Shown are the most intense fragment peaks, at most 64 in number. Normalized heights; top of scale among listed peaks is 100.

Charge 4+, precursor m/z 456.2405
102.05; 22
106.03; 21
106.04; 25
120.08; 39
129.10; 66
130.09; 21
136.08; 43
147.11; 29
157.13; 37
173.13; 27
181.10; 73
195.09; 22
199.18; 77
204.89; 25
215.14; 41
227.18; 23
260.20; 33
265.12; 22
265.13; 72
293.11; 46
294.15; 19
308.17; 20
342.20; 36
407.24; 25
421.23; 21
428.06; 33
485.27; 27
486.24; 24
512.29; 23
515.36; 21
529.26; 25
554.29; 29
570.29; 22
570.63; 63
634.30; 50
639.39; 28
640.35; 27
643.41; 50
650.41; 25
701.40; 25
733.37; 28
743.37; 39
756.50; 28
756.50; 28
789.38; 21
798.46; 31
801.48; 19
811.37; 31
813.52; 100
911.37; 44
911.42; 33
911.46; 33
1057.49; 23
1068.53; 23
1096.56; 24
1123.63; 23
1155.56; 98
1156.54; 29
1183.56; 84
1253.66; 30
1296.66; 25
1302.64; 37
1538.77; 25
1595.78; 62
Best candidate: LLGHVFPSTHTENELK 99%
Precursor error: -5.0 ppm | Matched intensity: 32% | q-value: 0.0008 | Precursor neutral mass: 1820.933 Da
Interpreted peaks: 147.11 -> y1 | 260.20 -> y2 | 733.37 -> y6 | 486.24 -> y8^2 | 1155.56 -> y10 | 1302.64 -> y11 | 1538.77 -> y13 | 1595.78 -> y14 | 570.29 -> y15^3 | 227.18 -> b2 | 129.10 -> y1-18 | 130.09 -> y1-17 | 485.27 -> y4-18 | 789.38 -> y14-18^2 | 199.18 -> a2 | 294.15 -> internal-GHV | 308.17 -> internal-LGH | 407.24 -> internal-LGHV | 102.05 -> immonium E | 120.08 -> immonium F

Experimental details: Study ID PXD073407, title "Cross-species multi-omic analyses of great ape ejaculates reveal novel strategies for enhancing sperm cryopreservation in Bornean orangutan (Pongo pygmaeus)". Organisms in this study: Pan troglodytes and Pongo pygmaeus. Recorded for this sample: material: sperm cells. The enzyme used for digestion was trypsin. MS instrument: Orbitrap Fusion.